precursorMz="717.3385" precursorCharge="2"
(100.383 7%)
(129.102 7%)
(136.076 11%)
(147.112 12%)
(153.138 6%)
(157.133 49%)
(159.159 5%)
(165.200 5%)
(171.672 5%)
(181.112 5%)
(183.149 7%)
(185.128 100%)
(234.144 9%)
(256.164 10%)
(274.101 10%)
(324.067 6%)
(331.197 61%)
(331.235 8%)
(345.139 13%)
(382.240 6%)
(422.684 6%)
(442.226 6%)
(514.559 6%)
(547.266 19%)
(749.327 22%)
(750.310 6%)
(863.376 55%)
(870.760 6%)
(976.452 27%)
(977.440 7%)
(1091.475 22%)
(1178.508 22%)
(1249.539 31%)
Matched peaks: y(1)-18 at 129.10, y(1) at 147.11, a(2) at 157.13, b(2) at 185.13, y(2) at 234.14, b(3) at 256.16, internal-ASD at 274.10, y(3) at 331.20, internal-AASD at 345.14, y(4)-18 at 442.23, y(5) at 547.27, y(7) at 749.33, y(8) at 863.38, y(9) at 976.45, y(10) at 1091.48, y(11) at 1178.51, y(12) at 1249.54
Assignment: IAASDINSDSEPSK
Confidence: 99%
Close rivals: none found
Mods: none
Formula: C58H96N16O26
Calculated mass: 1432.6682 Da
Error: -4.0 ppm
Matched intensity: 82%
Backbone bonds with an ion: 10 of 13
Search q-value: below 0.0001
Source protein: Ubiquitin carboxyl-terminal hydrolase 13 (UBP13, P38187)
Position in protein: 456-469
Measured neutral mass: 1432.662 Da
Order taken from the database: I1-A2, S8-D9, S10-E11

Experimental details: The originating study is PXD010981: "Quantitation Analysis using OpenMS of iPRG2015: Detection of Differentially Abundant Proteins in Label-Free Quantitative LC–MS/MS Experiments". The material is from Saccharomyces cerevisiae. Experimental condition: strain: S288c (ATCC 204508); material: tryptic digest of whole cells with spiked-in protein digests; spike-in mixture: sample 1. The digest was prepared with trypsin. The spectra come from Q Exactive, and fragmentation was by HCD.